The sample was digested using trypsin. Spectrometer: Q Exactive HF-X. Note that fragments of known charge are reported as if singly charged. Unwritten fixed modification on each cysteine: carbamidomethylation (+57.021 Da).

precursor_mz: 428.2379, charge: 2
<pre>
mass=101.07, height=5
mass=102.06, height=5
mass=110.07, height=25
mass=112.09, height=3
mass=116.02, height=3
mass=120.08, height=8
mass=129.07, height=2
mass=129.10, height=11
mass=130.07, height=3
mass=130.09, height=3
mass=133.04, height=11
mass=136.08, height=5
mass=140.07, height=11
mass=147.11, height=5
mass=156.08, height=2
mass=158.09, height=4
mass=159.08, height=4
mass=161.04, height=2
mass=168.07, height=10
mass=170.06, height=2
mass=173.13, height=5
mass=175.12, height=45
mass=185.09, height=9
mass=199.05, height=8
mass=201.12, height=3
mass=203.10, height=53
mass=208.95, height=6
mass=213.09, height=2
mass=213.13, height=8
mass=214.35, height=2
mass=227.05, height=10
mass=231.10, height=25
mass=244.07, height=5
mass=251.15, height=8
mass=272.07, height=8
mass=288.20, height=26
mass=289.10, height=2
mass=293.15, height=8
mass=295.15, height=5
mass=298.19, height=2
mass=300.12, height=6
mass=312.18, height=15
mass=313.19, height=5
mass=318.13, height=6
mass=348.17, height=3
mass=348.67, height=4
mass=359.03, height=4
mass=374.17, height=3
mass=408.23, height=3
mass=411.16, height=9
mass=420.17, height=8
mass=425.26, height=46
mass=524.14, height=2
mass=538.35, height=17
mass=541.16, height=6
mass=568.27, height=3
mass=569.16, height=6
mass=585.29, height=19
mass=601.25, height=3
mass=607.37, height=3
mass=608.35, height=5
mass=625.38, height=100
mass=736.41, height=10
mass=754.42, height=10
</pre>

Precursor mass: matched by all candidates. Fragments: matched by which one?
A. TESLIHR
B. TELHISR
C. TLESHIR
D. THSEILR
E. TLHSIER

A, peptide TESLIHR. The matched b and y ions number 9 for A, 5 for B, 5 for C, 4 for D and 2 for E.

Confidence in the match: 99%
Assigned peaks: 175.12 -> y1, 312.18 -> y2, 425.26 -> y3, 538.35 -> y4, 625.38 -> y5, 313.19 -> y5 2+, 754.42 -> y6, 231.10 -> b2, 318.13 -> b3, 158.09 -> y1-NH3, 295.15 -> y2-NH3, 408.23 -> y3-NH3, 607.37 -> y5-H2O, 608.35 -> y5-NH3, 736.41 -> y6-H2O, 213.09 -> b2-H2O, 300.12 -> b3-H2O, 203.10 -> a2, 173.13 -> SL-CO internal, 201.12 -> SL internal, 102.06 -> imm(E), 110.07 -> imm(H), 112.09 -> imm(R-NH3)